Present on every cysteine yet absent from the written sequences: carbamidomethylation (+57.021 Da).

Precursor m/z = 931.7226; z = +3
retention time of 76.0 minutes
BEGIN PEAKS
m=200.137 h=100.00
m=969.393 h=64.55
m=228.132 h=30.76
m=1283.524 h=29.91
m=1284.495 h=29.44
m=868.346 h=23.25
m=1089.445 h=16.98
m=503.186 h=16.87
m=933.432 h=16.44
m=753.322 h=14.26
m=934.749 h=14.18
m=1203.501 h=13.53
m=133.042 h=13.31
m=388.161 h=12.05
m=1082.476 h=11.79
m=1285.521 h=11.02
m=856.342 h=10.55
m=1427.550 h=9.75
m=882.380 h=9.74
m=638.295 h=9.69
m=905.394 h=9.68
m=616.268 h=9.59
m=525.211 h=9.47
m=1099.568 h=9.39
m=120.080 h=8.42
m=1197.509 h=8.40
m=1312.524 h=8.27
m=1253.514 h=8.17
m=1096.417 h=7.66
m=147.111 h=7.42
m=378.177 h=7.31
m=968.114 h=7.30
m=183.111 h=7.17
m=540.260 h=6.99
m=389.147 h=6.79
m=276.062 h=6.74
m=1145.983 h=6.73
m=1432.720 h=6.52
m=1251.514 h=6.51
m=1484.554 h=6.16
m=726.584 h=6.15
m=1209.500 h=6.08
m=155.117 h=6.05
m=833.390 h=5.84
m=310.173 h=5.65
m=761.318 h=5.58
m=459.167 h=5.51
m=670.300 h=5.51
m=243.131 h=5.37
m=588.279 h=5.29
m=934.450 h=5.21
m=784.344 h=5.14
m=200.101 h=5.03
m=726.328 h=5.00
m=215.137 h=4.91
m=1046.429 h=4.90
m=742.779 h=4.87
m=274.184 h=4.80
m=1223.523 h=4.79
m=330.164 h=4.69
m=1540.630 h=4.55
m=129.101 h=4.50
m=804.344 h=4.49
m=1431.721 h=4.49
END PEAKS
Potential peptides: {"NICDISCDKFLDDDITDDIM[Oxidation]CAK": "99%"}
PTMs: oxidation on M20; Chemical formula: C113H181N29O45S4; Calculated monoisotopic mass: 2792.1649 Da; Protein match: Alpha-lactalbumin (LALBA, P00709); Position in protein: 90-112; Residues the ladder does not order: N1-I2, S6-F10, C21-A22
Ion assignments: 147.111 y1, 378.177 y3, 525.211 y4, 638.295 y5, 753.322 y6, 868.346 y7, 969.393 y8, 1082.476 y9, 1197.509 y10, 1312.524 y11, 1427.550 y12, 1540.630 y13, 1089.445 y18^2, 1145.983 y19^2, 1203.501 y20^2, 1283.524 y21^2, 228.132 b2, 388.161 b3, 503.186 b4, 616.268 b5, 1253.514 b10, 856.342 b14^2, 129.101 y1-18, 804.344 y7-64, 905.394 y8-64, 1251.514 y21-64^2, 200.137 a2, 588.279 a5, 215.137 IT internal, 276.062 CD internal, 330.164 DIT internal, 389.147 ICD internal, 459.167 LDDD internal, 120.080 Imm-F, 133.042 Imm-C(cam)

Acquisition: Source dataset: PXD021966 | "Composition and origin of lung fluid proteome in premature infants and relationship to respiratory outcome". organism=Homo sapiens. The sample: material: tracheal aspirate; clinical group: intubated premature infant with lung injury. Peptides were generated by digestion with trypsin. Spectra were recorded on Q Exactive using HCD fragmentation.